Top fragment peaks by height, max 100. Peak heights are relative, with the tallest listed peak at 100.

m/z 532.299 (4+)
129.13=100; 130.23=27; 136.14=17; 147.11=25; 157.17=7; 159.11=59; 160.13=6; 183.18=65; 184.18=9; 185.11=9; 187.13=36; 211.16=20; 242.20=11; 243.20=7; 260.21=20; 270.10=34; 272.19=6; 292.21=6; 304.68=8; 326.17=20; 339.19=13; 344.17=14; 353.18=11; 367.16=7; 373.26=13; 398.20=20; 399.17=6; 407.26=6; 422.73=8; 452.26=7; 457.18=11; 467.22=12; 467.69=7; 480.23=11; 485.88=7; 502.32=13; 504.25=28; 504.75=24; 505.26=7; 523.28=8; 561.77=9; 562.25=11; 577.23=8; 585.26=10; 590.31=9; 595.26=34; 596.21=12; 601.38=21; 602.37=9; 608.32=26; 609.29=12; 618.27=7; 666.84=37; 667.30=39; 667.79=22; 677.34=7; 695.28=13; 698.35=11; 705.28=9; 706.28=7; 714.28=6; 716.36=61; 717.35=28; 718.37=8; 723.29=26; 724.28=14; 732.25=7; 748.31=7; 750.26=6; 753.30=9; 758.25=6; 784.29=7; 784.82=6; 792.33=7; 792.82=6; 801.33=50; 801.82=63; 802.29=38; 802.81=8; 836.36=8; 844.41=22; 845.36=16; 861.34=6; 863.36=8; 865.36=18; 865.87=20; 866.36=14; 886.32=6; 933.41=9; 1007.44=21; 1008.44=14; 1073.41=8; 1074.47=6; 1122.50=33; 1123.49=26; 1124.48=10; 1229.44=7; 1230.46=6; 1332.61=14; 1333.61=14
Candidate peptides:
#1 VSPIKPGDPIDYKDVELLK	very strong, 99%
Mods: none
Elemental formula: C98H160N22O30
Calculated mass: 2125.1671 Da
From protein: Small ribosomal subunit protein bS18 (rpsR, Q10Y89)
Species: Trichodesmium erythraeum
Fragment assignments: 129.13 (y1-H2O), 801.82 (y14²⁺), 716.36 (y6), 159.11 (a2), 667.30 (y11²⁺), 187.13 (b2 or y3²⁺), 1122.50 (y9), 717.35 (y6 iso1), 504.25 (y8²⁺), 1123.49 (y9 iso1), 147.11 (y1), 844.41 (y7), 601.38 (y5), 1007.44 (y8), 865.87 (y15²⁺), 398.20 (b8²⁺), 260.21 (y2), 136.14 (Imm-Y), 845.36 (y7 iso1), 1333.61 (y11 iso1), 1008.44 (y8 iso1), 1332.61 (y11), 502.32 (y4), 373.26 (y3), 242.20 (y2-H2O), 562.25 (y9²⁺), 698.35 (y6-H2O), 602.37 (y5 iso1), 753.30 (y13²⁺), 422.73 (y7²⁺), 792.33 (y14-H2O²⁺), 618.27 (y10²⁺)

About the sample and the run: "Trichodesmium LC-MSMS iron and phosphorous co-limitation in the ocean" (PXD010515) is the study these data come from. The biological source of the sample is Trichodesmium erythraeum IMS101. Conditions of this sample: strain: IMS101. Cleaved with trypsin. Instrument used: Orbitrap Fusion. Expect fragment mass errors of up to 0.5 m/z.